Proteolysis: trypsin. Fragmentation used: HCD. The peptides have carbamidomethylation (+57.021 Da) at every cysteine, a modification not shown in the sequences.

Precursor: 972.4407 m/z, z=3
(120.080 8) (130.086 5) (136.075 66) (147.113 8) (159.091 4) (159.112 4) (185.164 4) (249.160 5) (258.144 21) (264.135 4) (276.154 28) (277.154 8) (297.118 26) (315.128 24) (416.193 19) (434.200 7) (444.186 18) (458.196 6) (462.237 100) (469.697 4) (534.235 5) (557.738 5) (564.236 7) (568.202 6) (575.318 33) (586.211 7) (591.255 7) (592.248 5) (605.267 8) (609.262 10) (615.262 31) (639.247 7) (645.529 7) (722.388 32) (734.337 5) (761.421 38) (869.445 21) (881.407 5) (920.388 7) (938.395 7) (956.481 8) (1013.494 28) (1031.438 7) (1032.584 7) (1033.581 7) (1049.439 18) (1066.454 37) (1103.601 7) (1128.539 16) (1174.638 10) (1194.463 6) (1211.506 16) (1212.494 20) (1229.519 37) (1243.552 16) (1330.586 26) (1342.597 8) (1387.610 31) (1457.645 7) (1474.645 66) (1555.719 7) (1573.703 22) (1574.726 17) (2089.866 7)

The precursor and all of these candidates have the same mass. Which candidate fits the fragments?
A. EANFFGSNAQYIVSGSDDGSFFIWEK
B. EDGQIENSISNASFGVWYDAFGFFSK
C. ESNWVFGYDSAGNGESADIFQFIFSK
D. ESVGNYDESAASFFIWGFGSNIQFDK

Best fit: A
Per candidate, the matched b and y ions number 20 for A, 1 for B, 1 for C and 1 for D.

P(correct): 0.99
What each peak is: 120.080 (immonium F); 130.086 (y1-NH3); 136.075 (immonium Y); 147.113 (y1); 159.091 (immonium W); 249.160 (YI-CO internal); 258.144 (y2-H2O); 276.154 (y2); 277.154 (YI internal); 297.118 (b3-H2O); 315.128 (b3); 444.186 (b4-H2O); 462.237 (y3); 575.318 (y4); 591.255 (b5-H2O); 592.248 (b5-NH3); 609.262 (b5); 722.388 (y5); 869.445 (y6); 920.388 (b9-H2O); 938.395 (b9); 956.481 (y7); 1013.494 (y8); 1049.439 (b10-NH3); 1066.454 (b10); 1128.539 (y9); 1211.506 (b11-H2O); 1212.494 (b11-NH3); 1229.519 (b11); 1243.552 (y10); 1330.586 (y11); 1342.597 (b12); 1387.610 (y12); 1474.645 (y13); 1555.719 (y14-H2O); 1573.703 (y14)